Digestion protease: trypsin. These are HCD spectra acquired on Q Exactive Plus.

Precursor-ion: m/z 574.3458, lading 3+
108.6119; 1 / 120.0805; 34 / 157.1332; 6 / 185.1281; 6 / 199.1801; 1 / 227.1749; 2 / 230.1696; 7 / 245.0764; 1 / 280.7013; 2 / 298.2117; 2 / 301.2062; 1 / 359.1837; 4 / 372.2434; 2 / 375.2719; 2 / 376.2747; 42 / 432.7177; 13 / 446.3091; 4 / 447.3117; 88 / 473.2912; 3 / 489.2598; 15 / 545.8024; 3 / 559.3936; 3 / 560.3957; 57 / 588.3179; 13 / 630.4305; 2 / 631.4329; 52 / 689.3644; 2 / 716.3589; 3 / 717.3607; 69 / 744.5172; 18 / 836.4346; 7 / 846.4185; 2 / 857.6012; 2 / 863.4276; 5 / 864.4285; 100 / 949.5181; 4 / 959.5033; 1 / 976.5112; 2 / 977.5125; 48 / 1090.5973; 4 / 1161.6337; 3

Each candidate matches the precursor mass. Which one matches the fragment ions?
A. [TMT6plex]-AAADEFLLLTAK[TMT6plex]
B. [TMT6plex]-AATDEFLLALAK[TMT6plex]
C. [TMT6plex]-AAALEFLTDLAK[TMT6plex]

Result: B, [TMT6plex]-AATDEFLLALAK[TMT6plex].

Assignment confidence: 99%
Ions assigned: 376.2747 [y1]; 447.3117 [y2]; 560.3957 [y3]; 280.7013 [y3++]; 631.4329 [y4]; 744.5172 [y5]; 857.6012 [y6]; 301.2062 [b1]; 372.2434 [b2]; 473.2912 [b3]; 588.3179 [b4]; 717.3607 [b5]; 864.4285 [b6]; 977.5125 [b7]; 1090.5973 [b8]; 1161.6337 [b9]; 846.4185 [b6-H2O]; 959.5033 [b7-H2O]; 689.3644 [a5]; 836.4346 [a6]; 949.5181 [a7]; 157.1332 [internal LA-CO]; 185.1281 [internal LA]; 199.1801 [internal LL-CO]; 227.1749 [internal LL]; 245.0764 [internal DE]; 298.2117 [internal LLA]; 120.0805 [immonium F]; 230.1696 [tag ion]